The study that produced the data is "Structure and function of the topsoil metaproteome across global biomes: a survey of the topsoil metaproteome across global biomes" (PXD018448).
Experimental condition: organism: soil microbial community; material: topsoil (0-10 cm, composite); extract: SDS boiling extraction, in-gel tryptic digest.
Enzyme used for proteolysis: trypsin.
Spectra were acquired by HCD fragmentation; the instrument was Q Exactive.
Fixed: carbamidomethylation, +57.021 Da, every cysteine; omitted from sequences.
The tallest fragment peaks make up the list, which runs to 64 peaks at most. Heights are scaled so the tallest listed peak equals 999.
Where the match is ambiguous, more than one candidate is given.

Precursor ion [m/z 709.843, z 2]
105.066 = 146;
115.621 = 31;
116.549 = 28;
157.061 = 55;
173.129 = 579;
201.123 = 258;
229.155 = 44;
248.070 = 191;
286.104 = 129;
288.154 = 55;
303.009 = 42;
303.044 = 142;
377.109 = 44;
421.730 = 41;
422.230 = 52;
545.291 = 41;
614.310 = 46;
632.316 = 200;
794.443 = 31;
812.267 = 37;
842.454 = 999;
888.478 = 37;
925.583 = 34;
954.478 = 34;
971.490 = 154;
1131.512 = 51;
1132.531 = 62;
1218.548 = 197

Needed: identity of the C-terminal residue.
L/I, that is, leucine or isoleucine.

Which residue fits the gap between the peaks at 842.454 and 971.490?
They sit 129.036 apart, and that matches glutamate (E) (residue mass 129.043).

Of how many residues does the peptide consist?
Its length is 12 residues.

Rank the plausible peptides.
SISCEPLSCRPL [near certain]

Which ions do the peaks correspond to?
y2 229.155
y4 545.291
y5 632.316
y7 842.454
y7++ 421.730
y8 971.490
y9 1131.512
y10 1218.548
b2 201.123
b3 288.154
y5-H2O 614.310
y8-NH3 954.478
a2 173.129
int(SC) 248.070
int(SCE) 377.109

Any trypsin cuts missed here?
Zero.